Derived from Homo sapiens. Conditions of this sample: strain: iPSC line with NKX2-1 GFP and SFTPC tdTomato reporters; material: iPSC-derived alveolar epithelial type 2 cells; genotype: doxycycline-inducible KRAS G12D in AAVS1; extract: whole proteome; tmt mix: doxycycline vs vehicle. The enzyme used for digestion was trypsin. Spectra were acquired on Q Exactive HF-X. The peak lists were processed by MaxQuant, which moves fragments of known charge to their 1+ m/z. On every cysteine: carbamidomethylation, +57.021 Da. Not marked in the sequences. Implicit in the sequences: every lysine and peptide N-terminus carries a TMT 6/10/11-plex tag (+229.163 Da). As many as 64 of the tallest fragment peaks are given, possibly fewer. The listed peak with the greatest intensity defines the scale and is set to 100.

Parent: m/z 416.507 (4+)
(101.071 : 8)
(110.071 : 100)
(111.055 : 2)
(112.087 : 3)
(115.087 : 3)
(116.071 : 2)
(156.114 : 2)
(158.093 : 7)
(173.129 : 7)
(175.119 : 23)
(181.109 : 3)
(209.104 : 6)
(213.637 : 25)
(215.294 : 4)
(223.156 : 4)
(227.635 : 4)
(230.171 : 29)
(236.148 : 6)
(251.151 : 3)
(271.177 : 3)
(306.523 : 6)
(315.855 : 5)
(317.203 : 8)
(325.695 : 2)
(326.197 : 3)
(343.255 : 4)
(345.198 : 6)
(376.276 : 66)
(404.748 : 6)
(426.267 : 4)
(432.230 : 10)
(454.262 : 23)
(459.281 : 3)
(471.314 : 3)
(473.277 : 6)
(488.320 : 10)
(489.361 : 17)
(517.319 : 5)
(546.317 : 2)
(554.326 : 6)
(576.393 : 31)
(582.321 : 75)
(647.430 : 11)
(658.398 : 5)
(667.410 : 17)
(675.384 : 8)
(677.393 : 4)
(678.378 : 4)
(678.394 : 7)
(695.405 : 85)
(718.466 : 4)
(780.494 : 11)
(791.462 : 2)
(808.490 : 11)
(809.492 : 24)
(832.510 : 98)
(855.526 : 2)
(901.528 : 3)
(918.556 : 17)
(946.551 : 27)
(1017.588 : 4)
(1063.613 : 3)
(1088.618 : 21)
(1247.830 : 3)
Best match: SHQLIHAASLK (near certain, 99%)
Explained intensity: 61%; Bond coverage: 10 of 10
Peak labels: y1 +K = 376.276, y2 +L = 489.361, y3 +S = 576.393, y4 +A = 647.430, y5 +A = 718.466, y6 +H = 855.526, y8^4 +LI = 271.177, b1 +S = 317.203, b2 +H = 454.262, b2^2 = 227.635, b3 +Q = 582.321, b4 +L = 695.405, b5 +I = 808.490, b5^2 = 404.748, b6^2 +H = 473.277, b6^3 = 315.855, b4-18 = 677.393, b4-17 = 678.378, b5-17 = 791.462, a2 = 426.267, a3 = 554.326, a4 = 667.410, a5 = 780.494, internal HA-28 = 181.109, internal HA = 209.104, internal IH-28 = 223.156, internal IH = 251.151, immonium Q = 101.071, immonium H = 110.071, tag ion = 230.171